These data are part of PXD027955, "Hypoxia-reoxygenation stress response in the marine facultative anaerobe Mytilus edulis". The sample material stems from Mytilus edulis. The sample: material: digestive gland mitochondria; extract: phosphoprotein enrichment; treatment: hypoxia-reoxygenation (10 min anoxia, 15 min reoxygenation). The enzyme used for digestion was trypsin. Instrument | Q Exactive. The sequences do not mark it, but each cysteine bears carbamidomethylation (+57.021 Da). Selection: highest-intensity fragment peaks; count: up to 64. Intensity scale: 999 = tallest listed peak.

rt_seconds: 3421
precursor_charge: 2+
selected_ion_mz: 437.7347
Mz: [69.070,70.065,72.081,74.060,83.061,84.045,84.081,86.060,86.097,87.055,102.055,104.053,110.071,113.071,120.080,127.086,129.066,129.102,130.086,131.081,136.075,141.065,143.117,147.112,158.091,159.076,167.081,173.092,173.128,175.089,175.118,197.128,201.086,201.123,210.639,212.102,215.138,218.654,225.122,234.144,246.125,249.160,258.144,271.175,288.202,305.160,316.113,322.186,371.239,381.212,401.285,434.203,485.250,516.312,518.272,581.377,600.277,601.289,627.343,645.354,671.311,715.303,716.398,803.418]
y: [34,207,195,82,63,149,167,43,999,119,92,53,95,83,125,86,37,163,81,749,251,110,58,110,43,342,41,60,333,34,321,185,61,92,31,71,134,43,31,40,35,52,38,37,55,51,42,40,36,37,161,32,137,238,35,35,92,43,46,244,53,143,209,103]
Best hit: ASAEDLIR (0.99)
Mods: none | Molecular formula: C36H63N11O14 | Theoretical neutral mass: 873.4556 Da | Precursor error: -0.9 ppm | Explained intensity: 52% | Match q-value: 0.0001 | Protein match: TLN (MEDL_3170, A0A8S3PY79) | Position in protein: 554-561 | Precursor neutral mass: 873.455 Da
Fragment annotation:
immonium E-H2O	84.045
immonium L/I	86.097
immonium E	102.055
a2	131.081
b2-H2O	141.065
y1-NH3	158.091
b2	159.076
internal AE-CO	173.092
y1	175.118
internal AE	201.086
b3-H2O	212.102
y2-NH3	271.175
y2	288.202
internal AED	316.113
y3	401.285
y4	516.312
y5-H2O	627.343
y5	645.354
y6	716.398
y7	803.418